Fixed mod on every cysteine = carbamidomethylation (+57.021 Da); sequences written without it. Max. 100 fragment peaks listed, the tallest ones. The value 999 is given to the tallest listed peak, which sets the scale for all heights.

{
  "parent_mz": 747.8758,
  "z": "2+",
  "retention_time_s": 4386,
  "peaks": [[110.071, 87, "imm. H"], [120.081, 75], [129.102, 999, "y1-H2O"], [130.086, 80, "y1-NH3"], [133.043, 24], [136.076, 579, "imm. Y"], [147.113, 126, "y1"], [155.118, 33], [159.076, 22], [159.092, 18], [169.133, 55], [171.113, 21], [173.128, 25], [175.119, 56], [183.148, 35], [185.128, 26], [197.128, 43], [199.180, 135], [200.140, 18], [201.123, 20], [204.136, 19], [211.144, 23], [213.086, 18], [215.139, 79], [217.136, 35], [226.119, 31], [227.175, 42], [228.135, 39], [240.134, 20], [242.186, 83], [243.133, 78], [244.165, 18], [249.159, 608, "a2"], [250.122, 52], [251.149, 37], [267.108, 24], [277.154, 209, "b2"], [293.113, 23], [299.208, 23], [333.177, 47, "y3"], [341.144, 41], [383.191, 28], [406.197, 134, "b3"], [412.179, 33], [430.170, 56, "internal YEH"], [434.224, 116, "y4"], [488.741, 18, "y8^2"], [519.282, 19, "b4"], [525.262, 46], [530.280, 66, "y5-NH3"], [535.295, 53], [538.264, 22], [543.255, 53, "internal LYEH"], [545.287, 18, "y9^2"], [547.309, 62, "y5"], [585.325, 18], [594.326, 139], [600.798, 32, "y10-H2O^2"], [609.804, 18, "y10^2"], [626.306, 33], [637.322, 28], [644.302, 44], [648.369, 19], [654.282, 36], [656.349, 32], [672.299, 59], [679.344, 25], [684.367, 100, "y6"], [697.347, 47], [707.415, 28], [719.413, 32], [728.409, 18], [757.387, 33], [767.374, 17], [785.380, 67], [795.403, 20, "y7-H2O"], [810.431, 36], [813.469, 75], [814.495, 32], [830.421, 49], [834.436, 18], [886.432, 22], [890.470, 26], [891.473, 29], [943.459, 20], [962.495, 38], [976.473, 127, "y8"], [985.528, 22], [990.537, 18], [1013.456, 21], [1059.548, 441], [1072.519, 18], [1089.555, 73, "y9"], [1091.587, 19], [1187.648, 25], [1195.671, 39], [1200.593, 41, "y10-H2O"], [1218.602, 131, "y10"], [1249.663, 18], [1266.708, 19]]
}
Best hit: YIELYEHITGEK, very high, 99%
Molecular formula: C69H103N15O22
Theoretical neutral mass: 1493.7402 Da
Error: -2.1 ppm
Neutral mass: 1493.737 Da
Residues whose order the peaks leave open: Y1-I2, Y5-E6, G10-E11

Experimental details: Sample details: organism: human gut metagenome; material: feces. For digestion, trypsin was used. The instrument was Q Exactive HF.